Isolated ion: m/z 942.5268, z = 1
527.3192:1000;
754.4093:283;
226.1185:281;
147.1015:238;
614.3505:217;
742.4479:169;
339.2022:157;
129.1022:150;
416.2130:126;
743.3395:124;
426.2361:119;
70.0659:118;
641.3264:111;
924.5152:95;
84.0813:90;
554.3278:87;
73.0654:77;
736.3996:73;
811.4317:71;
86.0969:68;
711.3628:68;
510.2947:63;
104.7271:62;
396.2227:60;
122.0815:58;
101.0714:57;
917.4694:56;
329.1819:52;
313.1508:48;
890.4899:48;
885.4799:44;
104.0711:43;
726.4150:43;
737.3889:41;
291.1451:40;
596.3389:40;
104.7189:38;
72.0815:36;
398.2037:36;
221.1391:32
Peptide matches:
- AEKSPQLGL (99%)
Calculated monoisotopic mass: 941.5182 Da | Error: +1.4 ppm | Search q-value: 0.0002 | Source protein: WD repeat-containing protein WRAP73 (WRAP73, Q9P2S5) | Location: 278-286
Fragment annotation: 70.0659 P immonium; 84.0813 K-NH3 immonium; 86.0969 L/I immonium; 101.0714 Q immonium; 226.1185 internal-PQ; 313.1508 internal-SPQ; 329.1819 b3; 339.2022 internal-PQL; 396.2227 internal-PQLG; 398.2037 b4-H2O; 416.2130 b4; 426.2361 internal-SPQL; 510.2947 y5-NH3; 527.3192 y5; 596.3389 y6-H2O; 614.3505 y6; 641.3264 b6; 726.4150 a7; 736.3996 b7-H2O; 737.3889 b7-NH3; 742.4479 y7; 754.4093 b7; 811.4317 b8; 924.5152 p-H2O

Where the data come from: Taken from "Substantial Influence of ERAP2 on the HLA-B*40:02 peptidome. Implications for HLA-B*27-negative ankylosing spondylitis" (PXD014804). The biological source of the sample is Homo sapiens. Conditions of this sample: strain: HMy2.C1R transfected with HLA-B*40:02; material: B lymphoblastoid cells; extract: HLA class I-bound peptides (W6/32 immunoaffinity, acid elution). Data were acquired on peptides that had not been treated with a protease. Fragmentation by HCD; spectra measured on Q Exactive.